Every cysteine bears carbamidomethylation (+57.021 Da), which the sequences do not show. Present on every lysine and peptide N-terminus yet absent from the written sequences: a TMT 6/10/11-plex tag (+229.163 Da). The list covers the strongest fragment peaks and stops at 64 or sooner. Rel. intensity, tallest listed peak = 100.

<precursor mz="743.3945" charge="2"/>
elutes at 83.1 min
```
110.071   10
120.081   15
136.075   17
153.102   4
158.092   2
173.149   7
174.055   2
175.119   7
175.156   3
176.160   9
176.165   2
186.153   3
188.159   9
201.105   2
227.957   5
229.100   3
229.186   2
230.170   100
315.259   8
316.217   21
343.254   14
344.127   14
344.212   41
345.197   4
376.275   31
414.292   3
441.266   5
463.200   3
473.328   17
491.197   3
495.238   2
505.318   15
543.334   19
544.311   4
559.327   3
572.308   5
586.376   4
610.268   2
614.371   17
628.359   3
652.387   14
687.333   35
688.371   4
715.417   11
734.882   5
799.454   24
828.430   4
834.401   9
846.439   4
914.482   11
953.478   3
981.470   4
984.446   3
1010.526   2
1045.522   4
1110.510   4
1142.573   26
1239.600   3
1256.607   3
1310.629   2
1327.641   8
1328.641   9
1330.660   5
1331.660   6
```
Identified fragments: 376.275 y1 +K; 505.318 y2 +E; 652.387 y3 +F; 799.454 y4 +F; 914.482 y5 +D; 1045.522 y6 +M; 1142.573 y7 +P; 344.212 b1 +N; 441.266 b2 +P; 572.308 b3 +M; 687.333 b4 +D; 834.401 b5 +F; 981.470 b6 +F; 1110.510 b7 +E; 316.217 a1; 544.311 a3; 953.478 a6; 734.882 prec-NH3²⁺; 201.105 PM-CO internal; 229.100 PM internal; 344.127 PMD internal; 491.197 PMDF internal; 120.081 imm. F; 230.170 tag ion
Top hit: NPMDFFEK
How sure: confident
Modified residues: only the fixed ones | Theoretical neutral mass: 1484.7739 Da | Error: +0.3 ppm | Cleavages seen: 7 of 7 | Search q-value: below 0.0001 | Protein: DnaJ-like-2, isoform A (Droj2, Q9VFV9) | Protein positions: 84-91 | Taxon: Drosophila melanogaster

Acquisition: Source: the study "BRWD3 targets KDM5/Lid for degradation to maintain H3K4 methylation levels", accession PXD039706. The origin of the sample is Drosophila melanogaster. Recorded for this sample: material: embryos; time: 18-24 h after egg laying; extract: anti-HA immunoprecipitation; mixed conditions: BRWD3-HA IP and Oregon-R control IP, 3 replicates each. The proteins underwent trypsin digestion. Instrument: Orbitrap Fusion; fragmentation: HCD.